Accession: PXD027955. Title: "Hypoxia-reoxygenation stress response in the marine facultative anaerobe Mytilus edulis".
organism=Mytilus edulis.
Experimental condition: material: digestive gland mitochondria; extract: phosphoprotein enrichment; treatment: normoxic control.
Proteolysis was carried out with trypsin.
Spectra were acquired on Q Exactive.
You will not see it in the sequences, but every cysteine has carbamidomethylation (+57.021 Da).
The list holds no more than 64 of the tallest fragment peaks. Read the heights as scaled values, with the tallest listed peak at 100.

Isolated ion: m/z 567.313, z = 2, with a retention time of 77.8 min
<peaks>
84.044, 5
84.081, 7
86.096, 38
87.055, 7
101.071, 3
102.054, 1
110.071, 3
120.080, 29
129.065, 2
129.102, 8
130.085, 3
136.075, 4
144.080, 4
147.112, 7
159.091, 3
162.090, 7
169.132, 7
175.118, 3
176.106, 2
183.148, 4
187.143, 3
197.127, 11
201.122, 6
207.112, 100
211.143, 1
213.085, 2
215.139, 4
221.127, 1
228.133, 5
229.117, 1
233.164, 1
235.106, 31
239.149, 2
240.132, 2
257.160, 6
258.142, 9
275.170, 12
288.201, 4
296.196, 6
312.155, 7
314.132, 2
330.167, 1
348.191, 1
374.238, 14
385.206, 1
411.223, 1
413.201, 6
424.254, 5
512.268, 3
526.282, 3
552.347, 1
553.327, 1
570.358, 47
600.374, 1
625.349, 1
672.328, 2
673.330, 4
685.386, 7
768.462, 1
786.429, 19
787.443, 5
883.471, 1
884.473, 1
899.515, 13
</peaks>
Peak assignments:
  147.11 y1
  275.17 y2
  374.24 y3
  570.36 y5
  685.39 y6
  786.43 y7
  899.52 y8
  235.11 b2
  348.19 b3
  129.10 y1-H2O
  130.09 y1-NH3
  257.16 y2-H2O
  258.14 y2-NH3
  553.33 y5-NH3
  385.21 y7-NH3²⁺
  207.11 a2
  169.13 int PV-CO
  187.14 int LT-CO
  197.13 int PV
  213.09 int DP
  215.14 int LT
  228.13 int VQ
  296.20 int PVV
  312.16 int DPV
  314.13 int TDP
  411.22 int DPVV
  413.20 int TDPV
  424.25 int PVVQ
  84.04 imm. Q-NH3
  84.08 imm. K-NH3
  86.10 imm. L/I
  101.07 imm. Q
  120.08 imm. F
First choice: SFLTDPVVQK, high
Chemical formula: C52H84N12O16
Monoisotopic mass: 1132.6128 Da
Matched intensity: 83%
Backbone bonds with an ion: 7 of 9
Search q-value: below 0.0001